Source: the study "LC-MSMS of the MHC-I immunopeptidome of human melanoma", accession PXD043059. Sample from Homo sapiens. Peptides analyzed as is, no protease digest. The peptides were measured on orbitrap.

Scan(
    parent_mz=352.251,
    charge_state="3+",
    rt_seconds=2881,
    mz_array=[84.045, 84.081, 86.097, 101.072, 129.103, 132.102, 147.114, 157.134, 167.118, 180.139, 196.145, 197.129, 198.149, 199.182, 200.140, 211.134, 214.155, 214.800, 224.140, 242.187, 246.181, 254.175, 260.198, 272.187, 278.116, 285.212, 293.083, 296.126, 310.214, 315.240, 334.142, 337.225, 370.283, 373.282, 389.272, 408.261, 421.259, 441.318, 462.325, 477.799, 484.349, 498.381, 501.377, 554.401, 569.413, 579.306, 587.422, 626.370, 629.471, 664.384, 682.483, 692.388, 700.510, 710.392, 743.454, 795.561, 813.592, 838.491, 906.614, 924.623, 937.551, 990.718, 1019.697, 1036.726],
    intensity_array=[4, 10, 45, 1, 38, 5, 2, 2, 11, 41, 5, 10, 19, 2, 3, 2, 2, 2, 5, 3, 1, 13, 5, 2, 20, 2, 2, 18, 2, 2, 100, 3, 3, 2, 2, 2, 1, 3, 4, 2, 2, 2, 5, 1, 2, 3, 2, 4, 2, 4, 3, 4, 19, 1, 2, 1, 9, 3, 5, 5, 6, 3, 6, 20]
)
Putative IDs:
#1 QLIAKKIKL (near certain)
Mods: none; Chemical formula: C50H95N13O11; Calculated mass: 1053.7274 Da; Cleavages seen: 7 of 8; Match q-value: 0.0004; Observed mass: 1053.731 Da
Fragment assignments: 132.102 is y1, 260.198 is y2, 373.282 is y3, 501.377 is y4, 629.471 is y5, 315.240 is y5++, 700.510 is y6, 813.592 is y7, 462.325 is b8++, 242.187 is y2-H2O, 484.349 is y4-NH3, 224.140 is b2-H2O, 337.225 is b3-H2O, 408.261 is b4-H2O, 389.272 is b7-H2O++, 906.614 is b8-NH3, 101.072 is a1, 214.155 is a2, 370.283 is KKI internal, 441.318 is IAKK internal, 84.045 is immonium Q-NH3, 84.081 is immonium K-NH3, 86.097 is immonium L/I